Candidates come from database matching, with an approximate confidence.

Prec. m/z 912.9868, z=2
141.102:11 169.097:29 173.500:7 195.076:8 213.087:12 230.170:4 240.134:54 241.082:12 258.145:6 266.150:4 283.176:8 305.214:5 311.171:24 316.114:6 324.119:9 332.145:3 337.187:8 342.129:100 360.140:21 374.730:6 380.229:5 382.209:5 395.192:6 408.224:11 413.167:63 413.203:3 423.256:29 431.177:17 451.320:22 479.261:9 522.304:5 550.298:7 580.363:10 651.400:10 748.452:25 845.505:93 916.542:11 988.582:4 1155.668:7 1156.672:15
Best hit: [+42.0106]-SETAPAAPAAAPPAEK[+304.2071]
Match confidence: secure
PTMs: acetylation on the N-terminus and a TMTpro tag on K16
Formula: C74[13C]7H130N18[15N]2O27
Calculated monoisotopic mass: 1823.9590 Da
Precursor mass error: +0.0 ppm
Intensity explained: 80%
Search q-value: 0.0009
Protein: H1.2 linker histone, cluster member (H1f2, A0A0G2K654)
Protein positions: 2-17
Residues the ladder does not order: S1-T3, P5-A7, P8-A10
Annotated peaks: [(141.102, "internal AP-CO"), (169.097, "internal AP"), (240.134, "internal APA"), (241.082, "b2-H2O"), (266.150, "internal APP"), (305.214, "cleaved tag"), (311.171, "internal APAA"), (332.145, "a3"), (337.187, "internal PAAP"), (342.129, "b3-H2O"), (360.140, "b3"), (395.192, "internal PPAE"), (408.224, "internal PAAPA"), (413.167, "b4-H2O"), (431.177, "b4"), (451.320, "y1"), (479.261, "internal PAAPAA"), (580.363, "y2"), (651.400, "y3"), (748.452, "y4"), (845.505, "y5"), (916.542, "y6"), (1155.668, "y9")]

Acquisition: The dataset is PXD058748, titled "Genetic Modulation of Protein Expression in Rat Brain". Material from Rattus norvegicus was analysed. Sample conditions: material: whole brain. Protease for the digest: trypsin. Run on Orbitrap Fusion, fragmented with HCD.